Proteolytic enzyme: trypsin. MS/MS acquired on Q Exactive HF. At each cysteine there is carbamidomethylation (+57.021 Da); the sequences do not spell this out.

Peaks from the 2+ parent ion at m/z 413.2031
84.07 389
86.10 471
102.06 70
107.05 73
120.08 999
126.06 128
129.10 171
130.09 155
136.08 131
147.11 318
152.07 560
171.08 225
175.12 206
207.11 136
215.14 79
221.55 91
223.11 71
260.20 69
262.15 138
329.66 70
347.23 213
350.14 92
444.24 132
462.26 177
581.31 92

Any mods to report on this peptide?
No reportable modification.

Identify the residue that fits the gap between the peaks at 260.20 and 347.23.
A residue mass of 87.03, that of serine (S), matches the observed gap of 87.03.

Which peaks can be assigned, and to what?
120.08: imm(F); 86.10: imm(L/I); 147.11: y1; 347.23: y3; 462.26: y4; 129.10: y1-H2O; 130.09: y1-NH3; 444.24: y4-H2O; 350.14: int(SFD); 102.06: a1; 260.20: y2

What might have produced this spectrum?
ESFDSLK, strong

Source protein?
Polysaccharide pyruvyl transferase domain-containing protein (SP_0355, A0A0H2UNJ0, Streptococcus pneumoniae), residues 143 to 149.

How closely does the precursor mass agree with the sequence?
The error is +0.1 ppm, given a calculated m/z of 413.2031.

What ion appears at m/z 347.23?
Assignment for m/z 347.23: y3, i.e. the last 3 residues (SLK), charge 1+.